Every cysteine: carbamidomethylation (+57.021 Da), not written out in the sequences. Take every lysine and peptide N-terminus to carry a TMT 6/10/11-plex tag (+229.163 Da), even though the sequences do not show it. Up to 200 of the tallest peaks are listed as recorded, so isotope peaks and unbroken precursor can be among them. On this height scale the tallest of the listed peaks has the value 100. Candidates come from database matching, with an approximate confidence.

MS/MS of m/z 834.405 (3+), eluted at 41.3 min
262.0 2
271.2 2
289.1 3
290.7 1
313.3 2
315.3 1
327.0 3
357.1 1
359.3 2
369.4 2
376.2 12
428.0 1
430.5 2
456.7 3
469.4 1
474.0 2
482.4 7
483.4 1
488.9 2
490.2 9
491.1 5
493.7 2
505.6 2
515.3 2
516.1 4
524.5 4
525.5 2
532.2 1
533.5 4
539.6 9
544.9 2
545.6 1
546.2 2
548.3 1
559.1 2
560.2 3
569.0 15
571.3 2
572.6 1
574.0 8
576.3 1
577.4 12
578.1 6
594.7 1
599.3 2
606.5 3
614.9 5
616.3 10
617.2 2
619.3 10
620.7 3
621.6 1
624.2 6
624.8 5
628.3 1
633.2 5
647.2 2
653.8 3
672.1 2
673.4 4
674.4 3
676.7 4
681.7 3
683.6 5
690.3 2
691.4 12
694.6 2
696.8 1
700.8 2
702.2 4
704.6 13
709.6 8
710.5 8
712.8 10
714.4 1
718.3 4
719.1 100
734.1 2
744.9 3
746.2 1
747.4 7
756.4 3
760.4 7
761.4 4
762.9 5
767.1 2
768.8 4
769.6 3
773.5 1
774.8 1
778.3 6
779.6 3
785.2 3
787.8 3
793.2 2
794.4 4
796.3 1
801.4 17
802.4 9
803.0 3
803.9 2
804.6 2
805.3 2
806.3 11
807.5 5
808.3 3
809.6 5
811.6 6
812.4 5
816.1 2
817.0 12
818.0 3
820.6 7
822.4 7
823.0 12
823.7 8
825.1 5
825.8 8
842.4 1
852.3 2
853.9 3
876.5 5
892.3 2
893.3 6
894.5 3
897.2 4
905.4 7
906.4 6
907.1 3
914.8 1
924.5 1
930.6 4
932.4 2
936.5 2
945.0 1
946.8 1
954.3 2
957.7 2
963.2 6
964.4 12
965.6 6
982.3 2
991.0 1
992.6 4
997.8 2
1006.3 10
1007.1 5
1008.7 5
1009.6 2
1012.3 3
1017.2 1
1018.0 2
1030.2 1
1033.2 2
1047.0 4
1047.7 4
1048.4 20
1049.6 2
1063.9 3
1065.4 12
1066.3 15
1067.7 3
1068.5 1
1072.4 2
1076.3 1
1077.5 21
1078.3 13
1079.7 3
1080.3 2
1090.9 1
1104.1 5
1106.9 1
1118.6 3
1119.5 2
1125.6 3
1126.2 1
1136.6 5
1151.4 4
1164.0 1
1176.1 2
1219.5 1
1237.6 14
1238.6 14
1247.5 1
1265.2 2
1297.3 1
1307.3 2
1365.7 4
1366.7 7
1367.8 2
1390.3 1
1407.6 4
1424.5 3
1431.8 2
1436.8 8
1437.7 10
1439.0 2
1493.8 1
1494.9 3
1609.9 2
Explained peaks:
mz,ion
376.2,y1
490.2,y2
577.4,y3
691.4,y4
778.3,y5
1065.4,y8
569.0,y9^2+
712.8,y11^2+
616.3,b4
801.4,b6
964.4,b7
1077.5,b8
539.6,b8^2+
1237.6,b9
619.3,b9^2+
1365.7,b10
1436.8,b11
719.1,b11^2+
1006.3,b17^2+
1048.4,y8-17
617.2,b4 13C
802.4,b6 13C
965.6,b7 13C
1049.6,y8-17 13C
1078.3,b8 13C
1238.6,b9 13C
ID: LSDAGQYLCQAGDDSNSNK (confidence 0.99)
Calculated monoisotopic mass: 2500.1906 Da
Bonds covered: 12 of 18
Protein match: Polymeric immunoglobulin receptor (PIGR, P01833)
Residues: 212-230
Protein's organism: Homo sapiens
Observed mass: 2500.193 Da
Residues whose order the peaks leave open: L1-A4, G5-Q6, G12-D14

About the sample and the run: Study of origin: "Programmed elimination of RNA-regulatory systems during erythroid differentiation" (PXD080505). Species in the dataset: Homo sapiens and Mus musculus. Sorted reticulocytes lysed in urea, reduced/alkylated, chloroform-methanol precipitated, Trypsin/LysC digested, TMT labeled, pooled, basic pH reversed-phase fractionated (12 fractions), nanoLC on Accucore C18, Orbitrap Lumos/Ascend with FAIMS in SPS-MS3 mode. Recorded for this sample: material: sorted blood reticulocytes; method: TMT multiplexed, SPS-MS3 with FAIMS; fraction: BPRP fraction 02. Protease: trypsin. Fragment ions were generated by CID. Fragment masses are of low resolution, good to about 0.5 m/z.